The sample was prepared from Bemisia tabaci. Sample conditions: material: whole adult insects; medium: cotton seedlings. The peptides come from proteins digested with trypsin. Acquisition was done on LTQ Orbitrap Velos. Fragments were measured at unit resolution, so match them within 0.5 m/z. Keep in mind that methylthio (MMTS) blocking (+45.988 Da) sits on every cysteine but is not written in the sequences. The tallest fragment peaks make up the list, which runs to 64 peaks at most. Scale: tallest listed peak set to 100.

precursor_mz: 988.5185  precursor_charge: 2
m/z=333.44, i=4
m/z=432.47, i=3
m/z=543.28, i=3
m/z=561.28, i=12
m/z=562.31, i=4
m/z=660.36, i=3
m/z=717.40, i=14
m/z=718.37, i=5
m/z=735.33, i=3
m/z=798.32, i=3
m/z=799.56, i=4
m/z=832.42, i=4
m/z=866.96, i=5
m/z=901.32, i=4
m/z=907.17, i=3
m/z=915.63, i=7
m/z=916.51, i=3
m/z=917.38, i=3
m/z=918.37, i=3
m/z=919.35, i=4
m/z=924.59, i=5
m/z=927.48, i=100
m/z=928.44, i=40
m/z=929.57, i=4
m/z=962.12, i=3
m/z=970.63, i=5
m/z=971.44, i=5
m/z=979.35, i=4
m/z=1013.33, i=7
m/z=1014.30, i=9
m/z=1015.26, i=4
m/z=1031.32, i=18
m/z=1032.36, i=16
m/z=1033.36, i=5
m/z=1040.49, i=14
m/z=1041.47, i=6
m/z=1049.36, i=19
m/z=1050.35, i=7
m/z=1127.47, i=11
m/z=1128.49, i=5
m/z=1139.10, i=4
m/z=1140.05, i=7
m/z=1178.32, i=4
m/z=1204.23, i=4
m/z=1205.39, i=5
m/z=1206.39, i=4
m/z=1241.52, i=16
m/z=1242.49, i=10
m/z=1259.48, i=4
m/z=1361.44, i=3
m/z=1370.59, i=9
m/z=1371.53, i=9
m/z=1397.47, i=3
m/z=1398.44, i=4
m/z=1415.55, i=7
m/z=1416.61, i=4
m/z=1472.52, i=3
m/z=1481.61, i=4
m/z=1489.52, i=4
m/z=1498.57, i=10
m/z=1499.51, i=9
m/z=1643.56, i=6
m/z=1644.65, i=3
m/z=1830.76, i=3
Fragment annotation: 543.28 y4-H2O, 561.28 y4, 562.31 y4 isotope, 660.36 y5, 717.40 y6, 735.33 b7, 799.56 y14^2+, 832.42 b8-NH3, 918.37 b9-H2O, 919.35 b9-NH3, 927.48 y8, 928.44 y8 isotope, 979.35 precursor-H2O^2+, 1031.32 b10-H2O, 1040.49 y9, 1041.47 y9 isotope, 1049.36 b10, 1050.35 b10 isotope, 1127.47 y10, 1241.52 y11, 1259.48 b12, 1370.59 y12, 1371.53 y12 isotope, 1397.47 b14-H2O, 1398.44 b14-NH3, 1415.55 b14, 1416.61 b14 isotope, 1481.61 y13-NH3, 1498.57 y13, 1499.51 y13 isotope, 1643.56 b16, 1644.65 b16 isotope
Best hit: SGSFVQENSLPLGVEVWK 90%
Mods: none | Chemical formula: C90H138N22O28 | Calculated mass: 1975.0051 Da | Explained intensity: 69% | From protein: Uncharacterized protein (BEMITA_LOCUS8219, A0A9P0AC38)